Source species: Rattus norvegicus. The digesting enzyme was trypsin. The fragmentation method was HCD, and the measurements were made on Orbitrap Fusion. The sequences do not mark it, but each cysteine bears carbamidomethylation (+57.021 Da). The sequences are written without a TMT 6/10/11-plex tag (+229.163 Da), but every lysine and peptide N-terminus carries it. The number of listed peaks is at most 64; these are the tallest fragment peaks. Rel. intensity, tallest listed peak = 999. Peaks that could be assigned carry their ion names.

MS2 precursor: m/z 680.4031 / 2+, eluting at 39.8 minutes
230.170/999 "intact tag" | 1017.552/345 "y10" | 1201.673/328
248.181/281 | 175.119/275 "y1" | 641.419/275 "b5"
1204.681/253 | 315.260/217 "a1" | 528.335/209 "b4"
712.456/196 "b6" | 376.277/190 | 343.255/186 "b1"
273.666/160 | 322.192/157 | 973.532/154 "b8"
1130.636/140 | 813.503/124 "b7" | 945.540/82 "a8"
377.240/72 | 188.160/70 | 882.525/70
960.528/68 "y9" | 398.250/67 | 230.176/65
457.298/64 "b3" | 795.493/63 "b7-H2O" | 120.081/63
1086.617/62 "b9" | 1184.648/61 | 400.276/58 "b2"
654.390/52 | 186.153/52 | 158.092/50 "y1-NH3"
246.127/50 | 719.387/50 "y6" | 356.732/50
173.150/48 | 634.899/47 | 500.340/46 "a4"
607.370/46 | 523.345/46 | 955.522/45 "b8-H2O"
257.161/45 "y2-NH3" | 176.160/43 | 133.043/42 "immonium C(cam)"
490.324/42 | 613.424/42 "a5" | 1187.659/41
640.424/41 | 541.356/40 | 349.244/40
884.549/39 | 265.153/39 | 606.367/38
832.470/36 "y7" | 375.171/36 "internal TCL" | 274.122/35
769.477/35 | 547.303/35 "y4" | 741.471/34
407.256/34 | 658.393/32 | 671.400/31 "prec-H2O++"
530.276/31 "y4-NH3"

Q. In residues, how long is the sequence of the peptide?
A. 11 amino acid residues.

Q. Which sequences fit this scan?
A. {"LGGALATCLVR": "99%"}

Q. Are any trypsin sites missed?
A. None.